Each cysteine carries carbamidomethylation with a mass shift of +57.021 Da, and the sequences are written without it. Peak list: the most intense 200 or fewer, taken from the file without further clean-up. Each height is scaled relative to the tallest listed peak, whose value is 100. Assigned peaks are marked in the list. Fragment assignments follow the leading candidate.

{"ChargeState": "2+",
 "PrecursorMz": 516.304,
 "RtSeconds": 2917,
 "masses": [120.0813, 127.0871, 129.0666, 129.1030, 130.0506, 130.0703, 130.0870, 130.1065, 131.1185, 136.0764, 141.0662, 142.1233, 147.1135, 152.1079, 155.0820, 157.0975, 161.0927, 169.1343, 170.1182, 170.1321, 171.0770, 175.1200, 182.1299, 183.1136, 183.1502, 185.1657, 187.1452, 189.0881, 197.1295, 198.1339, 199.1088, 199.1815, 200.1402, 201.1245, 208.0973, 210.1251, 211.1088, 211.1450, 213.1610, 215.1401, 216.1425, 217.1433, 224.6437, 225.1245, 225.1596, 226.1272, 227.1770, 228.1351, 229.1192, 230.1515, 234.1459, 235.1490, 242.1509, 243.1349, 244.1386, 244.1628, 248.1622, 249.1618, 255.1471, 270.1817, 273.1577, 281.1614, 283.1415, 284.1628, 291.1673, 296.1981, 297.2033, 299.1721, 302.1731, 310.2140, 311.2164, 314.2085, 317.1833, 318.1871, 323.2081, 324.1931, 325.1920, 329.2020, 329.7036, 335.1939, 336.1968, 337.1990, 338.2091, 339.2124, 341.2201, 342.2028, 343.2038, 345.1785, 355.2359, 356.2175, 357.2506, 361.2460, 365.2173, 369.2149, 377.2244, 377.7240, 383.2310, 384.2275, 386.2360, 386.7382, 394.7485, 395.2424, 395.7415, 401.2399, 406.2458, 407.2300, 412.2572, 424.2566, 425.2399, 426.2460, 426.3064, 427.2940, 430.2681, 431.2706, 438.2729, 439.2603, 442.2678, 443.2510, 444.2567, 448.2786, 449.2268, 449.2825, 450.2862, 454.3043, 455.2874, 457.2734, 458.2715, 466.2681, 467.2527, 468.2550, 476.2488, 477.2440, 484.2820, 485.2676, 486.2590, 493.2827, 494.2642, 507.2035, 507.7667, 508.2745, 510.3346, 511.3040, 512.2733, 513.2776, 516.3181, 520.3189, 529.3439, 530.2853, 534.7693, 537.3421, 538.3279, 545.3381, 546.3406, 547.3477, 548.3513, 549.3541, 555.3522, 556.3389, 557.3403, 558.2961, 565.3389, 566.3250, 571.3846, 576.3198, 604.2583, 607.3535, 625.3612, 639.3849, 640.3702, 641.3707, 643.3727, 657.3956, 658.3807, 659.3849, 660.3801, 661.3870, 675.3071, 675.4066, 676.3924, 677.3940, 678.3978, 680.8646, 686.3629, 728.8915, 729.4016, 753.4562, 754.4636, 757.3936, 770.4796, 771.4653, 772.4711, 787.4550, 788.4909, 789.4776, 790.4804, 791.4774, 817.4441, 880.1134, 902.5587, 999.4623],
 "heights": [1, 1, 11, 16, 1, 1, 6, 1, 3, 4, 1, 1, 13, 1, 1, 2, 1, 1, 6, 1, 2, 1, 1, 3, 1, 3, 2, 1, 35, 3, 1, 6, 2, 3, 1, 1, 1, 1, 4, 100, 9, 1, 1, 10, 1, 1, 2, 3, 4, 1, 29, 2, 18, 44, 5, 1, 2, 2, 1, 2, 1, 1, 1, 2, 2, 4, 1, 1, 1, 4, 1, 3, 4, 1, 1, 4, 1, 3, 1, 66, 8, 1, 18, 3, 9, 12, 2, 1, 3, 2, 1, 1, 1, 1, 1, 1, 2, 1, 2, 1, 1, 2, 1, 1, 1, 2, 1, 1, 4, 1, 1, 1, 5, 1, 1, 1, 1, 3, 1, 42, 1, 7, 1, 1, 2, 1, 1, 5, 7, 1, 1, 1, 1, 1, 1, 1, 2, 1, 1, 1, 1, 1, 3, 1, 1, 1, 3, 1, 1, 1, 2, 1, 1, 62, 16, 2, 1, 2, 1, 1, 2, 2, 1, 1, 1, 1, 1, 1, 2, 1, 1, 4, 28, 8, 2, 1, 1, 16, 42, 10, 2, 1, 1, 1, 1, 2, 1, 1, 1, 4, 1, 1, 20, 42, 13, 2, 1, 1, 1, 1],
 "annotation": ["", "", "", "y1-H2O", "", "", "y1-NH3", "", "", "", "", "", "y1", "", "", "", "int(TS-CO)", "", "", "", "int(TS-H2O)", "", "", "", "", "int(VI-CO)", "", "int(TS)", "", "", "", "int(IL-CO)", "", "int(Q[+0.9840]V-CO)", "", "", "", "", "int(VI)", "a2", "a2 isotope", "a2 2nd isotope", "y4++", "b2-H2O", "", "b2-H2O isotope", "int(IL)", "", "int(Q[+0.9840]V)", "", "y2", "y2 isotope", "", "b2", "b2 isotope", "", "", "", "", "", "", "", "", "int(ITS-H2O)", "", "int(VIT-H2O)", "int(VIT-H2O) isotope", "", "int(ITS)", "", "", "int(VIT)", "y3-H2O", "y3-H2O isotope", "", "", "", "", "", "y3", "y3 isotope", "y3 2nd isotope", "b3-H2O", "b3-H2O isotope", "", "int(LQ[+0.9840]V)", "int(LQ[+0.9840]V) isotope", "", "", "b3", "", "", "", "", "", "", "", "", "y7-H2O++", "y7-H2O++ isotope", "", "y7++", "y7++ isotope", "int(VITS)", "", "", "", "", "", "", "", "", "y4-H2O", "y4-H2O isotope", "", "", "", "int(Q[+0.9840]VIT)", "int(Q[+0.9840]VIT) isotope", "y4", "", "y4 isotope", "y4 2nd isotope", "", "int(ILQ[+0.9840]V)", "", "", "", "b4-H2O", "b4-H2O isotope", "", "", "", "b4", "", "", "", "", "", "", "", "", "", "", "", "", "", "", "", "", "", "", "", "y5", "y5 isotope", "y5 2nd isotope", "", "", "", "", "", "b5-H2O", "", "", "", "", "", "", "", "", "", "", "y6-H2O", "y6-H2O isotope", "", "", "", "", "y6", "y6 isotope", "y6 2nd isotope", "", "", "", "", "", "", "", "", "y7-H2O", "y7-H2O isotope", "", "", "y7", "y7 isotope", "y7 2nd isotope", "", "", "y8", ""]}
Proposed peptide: EILQ[+0.9840]VITSK - 0.80; else EILQVITSK picked at isotope +1 - 0.15
Protein: ATPase family gene 2 protein homolog B (AFG2B, Q9BVQ7); Position in protein: 376-384; Observed mass: 1030.593 Da

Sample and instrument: The material is from Homo sapiens. Protein cleavage by trypsin. For these spectra the fragmentation method was HCD.